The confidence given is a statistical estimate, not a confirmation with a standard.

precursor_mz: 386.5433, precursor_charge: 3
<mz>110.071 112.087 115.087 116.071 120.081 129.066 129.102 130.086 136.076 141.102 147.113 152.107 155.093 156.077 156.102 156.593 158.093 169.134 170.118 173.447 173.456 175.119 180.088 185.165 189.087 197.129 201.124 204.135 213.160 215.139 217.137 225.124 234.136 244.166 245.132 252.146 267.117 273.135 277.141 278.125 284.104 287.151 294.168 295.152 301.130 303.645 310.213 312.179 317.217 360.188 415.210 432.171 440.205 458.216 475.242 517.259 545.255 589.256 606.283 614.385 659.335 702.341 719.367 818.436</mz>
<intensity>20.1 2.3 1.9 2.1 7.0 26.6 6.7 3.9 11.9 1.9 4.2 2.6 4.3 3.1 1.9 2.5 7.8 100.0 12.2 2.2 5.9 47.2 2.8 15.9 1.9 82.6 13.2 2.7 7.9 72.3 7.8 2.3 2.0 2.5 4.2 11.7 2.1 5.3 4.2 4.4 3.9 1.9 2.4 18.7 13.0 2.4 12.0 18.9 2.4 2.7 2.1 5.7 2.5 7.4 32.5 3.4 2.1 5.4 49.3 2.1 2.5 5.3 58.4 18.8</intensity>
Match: EIPVLMYHR [0.50]; EIPVIMYHR [0.50]
Mass alone cannot separate the I and L versions.
Observed mass: 1156.608 Da
Ion assignments (best match): imm H (110.071); imm R-NH3 (112.087); imm Y (136.076); y2++ (156.593); y1-NH3+ (158.093); int. PV-CO (169.134); y1+ (175.119); int. VL-CO (185.165); int. PV (197.129); int. VL (213.160); a2+ (215.139); int. LM-CO (217.137); b2-H2O+ (225.124); int. LM (245.132); int. YH-CO (273.135); y2-H2O+ (294.168); y2-NH3+ (295.152); int. YH (301.130); y4++ (303.645); int. IPV (310.213); y2+ (312.179); y5++ (360.188); int. MYH (432.171); y3-NH3+ (458.216); y3+ (475.242); int. LMYH (545.255); y4-NH3+ (589.256); y4+ (606.283); y5-NH3+ (702.341); y5+ (719.367); y6+ (818.436)

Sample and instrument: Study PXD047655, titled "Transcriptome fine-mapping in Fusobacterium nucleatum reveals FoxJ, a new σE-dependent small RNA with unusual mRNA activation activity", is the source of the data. Organism(s): Fusobacterium nucleatum subsp. nucleatum ATCC 23726. Experimental condition: strain: ATCC 23726; material: cells; genome: NZ_CP028109.1. Proteins were proteolysed with trypsin. The mass spectrometer used was Orbitrap Fusion, with HCD as the fragmentation method.